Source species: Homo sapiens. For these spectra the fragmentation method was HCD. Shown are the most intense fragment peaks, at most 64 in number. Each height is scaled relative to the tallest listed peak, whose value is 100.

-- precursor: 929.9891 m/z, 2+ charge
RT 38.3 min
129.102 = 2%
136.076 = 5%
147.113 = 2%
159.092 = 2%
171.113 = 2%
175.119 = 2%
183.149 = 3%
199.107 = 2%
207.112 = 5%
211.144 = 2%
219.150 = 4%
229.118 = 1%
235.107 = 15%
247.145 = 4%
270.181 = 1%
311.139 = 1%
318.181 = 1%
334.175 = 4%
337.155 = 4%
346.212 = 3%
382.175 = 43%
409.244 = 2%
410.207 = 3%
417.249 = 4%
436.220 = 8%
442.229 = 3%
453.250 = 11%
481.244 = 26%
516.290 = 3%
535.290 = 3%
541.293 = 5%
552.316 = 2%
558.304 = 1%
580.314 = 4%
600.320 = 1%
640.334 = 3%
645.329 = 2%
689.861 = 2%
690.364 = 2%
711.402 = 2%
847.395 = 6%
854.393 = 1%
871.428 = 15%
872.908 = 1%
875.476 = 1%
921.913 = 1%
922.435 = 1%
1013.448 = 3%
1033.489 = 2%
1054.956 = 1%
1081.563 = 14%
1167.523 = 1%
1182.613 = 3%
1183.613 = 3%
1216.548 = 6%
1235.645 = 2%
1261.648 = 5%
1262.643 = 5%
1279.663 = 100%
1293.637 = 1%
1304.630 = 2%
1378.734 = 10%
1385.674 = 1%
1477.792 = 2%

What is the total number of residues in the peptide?
It has 16 residues.

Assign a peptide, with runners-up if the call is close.
1. AYFVVPTPLPEENVQR (prob. 99%)

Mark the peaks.
y1 175.119
y4 516.290
y5 645.329
y7 871.428
y9 1081.563
y10 1182.613
y11 1279.663
y11^2 640.334
y12 1378.734
y13 1477.792
b2 235.107
b3 382.175
b4 481.244
b5 580.314
y7-17 854.393
y11-18 1261.648
y11-17 1262.643
a2 207.112
a4 453.250
a5 552.316
internal PT-28 171.113
internal PL-28 183.149
internal PT 199.107
internal PL 211.144
internal FV-28 219.150
internal FV 247.145
internal YF 311.139
internal FVV 346.212
internal PTPL 409.244
internal YFV 410.207
Y immonium 136.076
y10+i 1183.613

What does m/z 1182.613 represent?
It is y10 at m/z 1182.613: the last 10 residues (TPLPEENVQR), charge 1+.

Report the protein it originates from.
Myotubularin-related protein 12 (MTMR12, Q9C0I1), residues 241 to 256.

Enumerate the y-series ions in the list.
y1, y4, y5, y7, y9, y10, y11, y12 and y13.

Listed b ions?
b2, b3, b4 and b5.